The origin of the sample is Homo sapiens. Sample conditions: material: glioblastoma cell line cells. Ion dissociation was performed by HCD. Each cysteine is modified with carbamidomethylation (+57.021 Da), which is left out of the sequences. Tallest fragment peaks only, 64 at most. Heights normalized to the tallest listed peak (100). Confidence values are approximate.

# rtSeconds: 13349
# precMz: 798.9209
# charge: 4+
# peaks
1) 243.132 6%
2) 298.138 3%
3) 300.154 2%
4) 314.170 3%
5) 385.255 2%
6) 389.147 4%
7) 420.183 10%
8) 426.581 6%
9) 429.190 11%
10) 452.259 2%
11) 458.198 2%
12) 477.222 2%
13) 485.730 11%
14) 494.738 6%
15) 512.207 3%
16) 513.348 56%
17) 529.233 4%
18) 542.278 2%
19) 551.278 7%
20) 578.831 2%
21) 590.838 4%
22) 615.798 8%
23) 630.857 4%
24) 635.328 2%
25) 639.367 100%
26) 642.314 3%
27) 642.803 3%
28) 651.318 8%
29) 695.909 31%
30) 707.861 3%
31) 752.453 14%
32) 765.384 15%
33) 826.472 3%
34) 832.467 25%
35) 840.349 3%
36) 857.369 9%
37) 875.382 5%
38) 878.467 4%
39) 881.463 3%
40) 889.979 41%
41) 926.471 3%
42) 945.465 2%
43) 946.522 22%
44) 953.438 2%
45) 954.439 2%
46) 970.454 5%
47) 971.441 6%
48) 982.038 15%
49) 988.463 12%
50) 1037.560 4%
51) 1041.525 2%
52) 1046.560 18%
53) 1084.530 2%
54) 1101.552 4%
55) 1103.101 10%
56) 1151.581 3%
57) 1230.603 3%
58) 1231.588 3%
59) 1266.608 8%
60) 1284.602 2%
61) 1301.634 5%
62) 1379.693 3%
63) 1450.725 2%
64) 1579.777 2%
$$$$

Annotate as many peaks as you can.
243.132: internal LE; 300.154: internal ALD; 314.170: internal LEA; 385.255: y3; 389.147: internal LDC; 426.581: y11+++; 429.190: b9-H2O++; 452.259: internal PPTR; 458.198: b4; 485.730: b10-H2O++; 494.738: b10++; 512.207: b5-NH3; 513.348: y4; 529.233: b5; 542.278: b11-H2O++; 551.278: b11++; 590.838: y10++; 615.798: b12++; 630.857: y11-NH3++; 639.367: y11++; 642.314: b13-H2O++; 642.803: b13-NH3++; 651.318: b13++; 695.909: y12++; 707.861: b14++; 752.453: y13++; 826.472: y7; 832.467: y14++; 857.369: b9-H2O; 875.382: b9; 881.463: y15-NH3++; 889.979: y15++; 946.522: y16++; 970.454: b10-H2O; 971.441: b10-NH3; 982.038: y17++; 988.463: b10; 1037.560: y18-H2O++; 1046.560: y18++; 1084.530: b11-NH3; 1101.552: b11; 1103.101: y19++; 1230.603: b12; 1284.602: b13-NH3; 1301.634: b13

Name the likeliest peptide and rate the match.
{"(carb)-KDGNASGTTLLEALDCILPPTRPTDKPLR": "very strong, 99%"}